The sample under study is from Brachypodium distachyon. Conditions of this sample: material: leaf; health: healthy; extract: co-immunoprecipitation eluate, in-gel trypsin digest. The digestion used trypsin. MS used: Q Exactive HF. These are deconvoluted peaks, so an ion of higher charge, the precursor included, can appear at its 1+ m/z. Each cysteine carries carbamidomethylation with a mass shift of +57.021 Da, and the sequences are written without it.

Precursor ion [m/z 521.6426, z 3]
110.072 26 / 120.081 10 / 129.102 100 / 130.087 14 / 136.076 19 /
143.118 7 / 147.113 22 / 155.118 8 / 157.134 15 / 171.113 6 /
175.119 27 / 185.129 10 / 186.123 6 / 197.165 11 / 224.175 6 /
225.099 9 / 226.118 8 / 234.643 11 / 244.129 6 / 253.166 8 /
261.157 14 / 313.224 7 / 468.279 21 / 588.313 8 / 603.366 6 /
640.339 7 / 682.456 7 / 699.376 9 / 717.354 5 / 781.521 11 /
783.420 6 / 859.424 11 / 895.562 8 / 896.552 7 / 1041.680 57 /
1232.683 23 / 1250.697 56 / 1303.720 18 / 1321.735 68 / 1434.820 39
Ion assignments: y_1 = 175.119, y_3 = 468.279, y_3++ = 234.643, y_11 = 1250.697, y_12 = 1321.735, y_13 = 1434.820, b_3 = 313.224, y_12-H2O = 1303.720, b_2-H2O = 224.175, int. IG-CO = 143.118, int. LA-CO = 157.134, int. IG = 171.113, int. LA = 185.129, Imm-H = 110.072
Sequences that fit:
- KLAPTIGISVDHRR (confidence 90%)
Modified residues: none
Error: +0.5 ppm
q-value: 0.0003
Measured neutral mass: 1561.906 Da
Order taken from the database: P4-D11, H12-R13